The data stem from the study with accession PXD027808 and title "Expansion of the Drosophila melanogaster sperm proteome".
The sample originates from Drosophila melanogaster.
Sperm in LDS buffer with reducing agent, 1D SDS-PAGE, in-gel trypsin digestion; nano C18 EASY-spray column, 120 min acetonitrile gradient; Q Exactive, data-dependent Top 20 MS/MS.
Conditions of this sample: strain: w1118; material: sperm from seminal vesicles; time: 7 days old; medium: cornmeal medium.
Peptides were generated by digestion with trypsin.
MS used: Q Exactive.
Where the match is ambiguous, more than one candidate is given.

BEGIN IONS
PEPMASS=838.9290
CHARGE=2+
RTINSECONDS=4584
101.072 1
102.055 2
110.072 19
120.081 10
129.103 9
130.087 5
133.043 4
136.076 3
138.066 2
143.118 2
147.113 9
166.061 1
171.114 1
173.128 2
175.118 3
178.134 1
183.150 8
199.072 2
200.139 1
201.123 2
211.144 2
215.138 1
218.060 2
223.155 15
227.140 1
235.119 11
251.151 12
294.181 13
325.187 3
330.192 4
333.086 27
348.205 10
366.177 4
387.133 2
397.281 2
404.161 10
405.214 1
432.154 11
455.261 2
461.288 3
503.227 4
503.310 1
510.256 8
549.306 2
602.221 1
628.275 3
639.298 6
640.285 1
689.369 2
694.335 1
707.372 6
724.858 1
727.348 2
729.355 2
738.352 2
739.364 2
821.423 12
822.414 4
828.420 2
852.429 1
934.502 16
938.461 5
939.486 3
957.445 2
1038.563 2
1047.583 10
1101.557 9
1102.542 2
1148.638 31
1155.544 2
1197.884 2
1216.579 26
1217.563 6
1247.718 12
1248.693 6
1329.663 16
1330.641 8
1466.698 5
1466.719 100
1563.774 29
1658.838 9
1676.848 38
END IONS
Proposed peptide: LPHIDYSLVESEFK
P(correct): 99%
Chemical formula: C78H117N17O24
Calculated monoisotopic mass: 1675.8457 Da
Cleavages seen: 10 of 13
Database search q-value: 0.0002
Taxon: Drosophila melanogaster
Measured neutral mass: 1675.843 Da
Order not fixed by the main ion series: Y6-L8, S11-E12
Ions assigned: E immonium (102.055), H immonium (110.072), F immonium (120.081), y1-H2O (129.103), y1-NH3 (130.087), Y immonium (136.076), y1 (147.113), int SL-CO (173.128), a2 (183.150), int SL (201.123), b2 (211.144), int HI-CO (223.155), int PH (235.119), int HI (251.151), y2 (294.181), b3-H2O (330.192), b3 (348.205), int HID (366.177), y3-H2O (405.214), b4 (461.288), y4 (510.256), y5 (639.298), y12-H2O^2+ (724.858), b8 (939.486), b9 (1038.563), y9 (1101.557), y10 (1216.579), y11 (1329.663), y12 (1466.719), y13 (1563.774), p (1676.848)